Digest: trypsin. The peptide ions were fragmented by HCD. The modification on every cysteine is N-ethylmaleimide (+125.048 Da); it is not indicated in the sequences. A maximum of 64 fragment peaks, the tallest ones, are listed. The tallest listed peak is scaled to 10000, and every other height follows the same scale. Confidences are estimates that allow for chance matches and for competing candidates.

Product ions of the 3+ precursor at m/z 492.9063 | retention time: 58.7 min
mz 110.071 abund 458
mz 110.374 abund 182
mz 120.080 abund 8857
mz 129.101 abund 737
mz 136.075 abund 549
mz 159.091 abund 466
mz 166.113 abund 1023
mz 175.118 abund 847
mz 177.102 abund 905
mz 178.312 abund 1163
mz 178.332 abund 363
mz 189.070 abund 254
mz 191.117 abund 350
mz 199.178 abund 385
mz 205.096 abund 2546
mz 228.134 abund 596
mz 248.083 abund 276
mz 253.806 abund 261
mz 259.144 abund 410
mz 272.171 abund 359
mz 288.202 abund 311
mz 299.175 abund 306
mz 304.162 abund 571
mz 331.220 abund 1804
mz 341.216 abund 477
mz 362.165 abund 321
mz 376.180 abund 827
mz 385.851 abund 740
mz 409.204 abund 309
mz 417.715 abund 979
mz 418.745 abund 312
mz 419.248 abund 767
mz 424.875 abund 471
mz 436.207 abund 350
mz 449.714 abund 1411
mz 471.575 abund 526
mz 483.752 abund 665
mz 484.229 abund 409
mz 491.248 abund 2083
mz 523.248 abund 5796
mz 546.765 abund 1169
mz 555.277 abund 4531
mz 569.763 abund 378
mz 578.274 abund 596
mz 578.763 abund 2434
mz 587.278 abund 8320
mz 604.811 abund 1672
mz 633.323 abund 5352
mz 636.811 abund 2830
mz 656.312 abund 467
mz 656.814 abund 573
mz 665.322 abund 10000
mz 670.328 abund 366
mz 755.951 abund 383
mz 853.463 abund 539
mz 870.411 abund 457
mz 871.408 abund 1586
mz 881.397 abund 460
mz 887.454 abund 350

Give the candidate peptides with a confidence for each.
FGVQFFGM(+15.99)TDRR
Confidence: firm, 99%

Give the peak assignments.
120.08  immonium F
166.11  y2++
175.12  y1
177.10  a2
205.10  b2
228.13  int VQ
304.16  b3
331.22  y2
376.18  y6++
417.72  y7-CH4SO++
424.88  y10+++
449.71  y7++
471.58  parent-CH4SO+++
491.25  y8-CH4SO++
523.25  y8++
555.28  y9-CH4SO++
578.27  y9-H2O++
578.76  y9-NH3++
587.28  y9++
604.81  y10-CH4SO++
633.32  y11-CH4SO++
636.81  y10++
656.31  y11-H2O++
656.81  y11-NH3++
665.32  y11++
881.40  y7-NH3